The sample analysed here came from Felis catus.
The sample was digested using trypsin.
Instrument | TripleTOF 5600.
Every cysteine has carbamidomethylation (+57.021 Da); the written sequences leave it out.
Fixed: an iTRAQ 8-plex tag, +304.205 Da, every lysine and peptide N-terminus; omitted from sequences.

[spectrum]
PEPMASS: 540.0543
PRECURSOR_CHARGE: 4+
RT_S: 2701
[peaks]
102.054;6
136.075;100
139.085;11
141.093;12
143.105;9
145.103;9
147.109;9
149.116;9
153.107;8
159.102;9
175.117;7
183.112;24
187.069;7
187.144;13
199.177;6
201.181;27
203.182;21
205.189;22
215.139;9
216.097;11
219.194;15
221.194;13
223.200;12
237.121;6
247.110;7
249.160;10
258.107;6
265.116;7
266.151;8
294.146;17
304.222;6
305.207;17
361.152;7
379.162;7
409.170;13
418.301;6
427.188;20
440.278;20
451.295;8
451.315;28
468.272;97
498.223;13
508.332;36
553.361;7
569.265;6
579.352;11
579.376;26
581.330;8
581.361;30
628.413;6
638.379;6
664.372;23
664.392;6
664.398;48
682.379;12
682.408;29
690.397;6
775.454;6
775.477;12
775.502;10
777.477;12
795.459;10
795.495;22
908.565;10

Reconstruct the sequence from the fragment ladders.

A precursor at m/z 540.0543 with charge 4+ means a neutral mass of 2156.188 Da.

Take water plus a proton (19.018) as the start and read the y series from the C-terminus:
y1 451.315: +432.297 = K(+304.21)
y2 508.332: +57.017 = G
y3 579.376: +71.044 = A
Taking the last y ion from MH+ leaves 1577.82 = an open gap

b-ion ladder, read starting at the N-terminus, from a single proton (1.007):
b1 468.272: +467.265 = Y with the terminal +304.21
b2 581.361: +113.089 = L/I
b3 682.408: +101.047 = T
b4 795.495: +113.087 = L/I
b5 908.565: +113.070 = L/I

From b 908.565, y 579.376 and the neutral mass: 670.26 = an open gap

Sequence with mass gaps: YLTLL[670.26]AGK. Mass does not tell L from I, so L stands for either.

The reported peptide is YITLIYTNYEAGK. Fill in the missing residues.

670.26: YTNYE, 670.260 by calculation
The peptide's calculated mass is 2156.198 Da.

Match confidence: 99%
Fragment assignments:
m/z 102.054: Imm-E
m/z 136.075: Imm-Y
m/z 187.144: internal IT-CO
m/z 215.139: internal IT
m/z 216.097: internal TN
m/z 237.121: internal YT-CO
m/z 258.107: internal EAG
m/z 265.116: internal YT
m/z 379.162: internal YTN
m/z 440.278: a1
m/z 451.315: y1
m/z 468.272: b1
m/z 508.332: y2
m/z 553.361: a2
m/z 579.376: y3
m/z 581.361: b2
m/z 664.398: b3-H2O
m/z 682.408: b3
m/z 690.397: y4-H2O
m/z 777.477: b4-H2O
m/z 795.495: b4
m/z 908.565: b5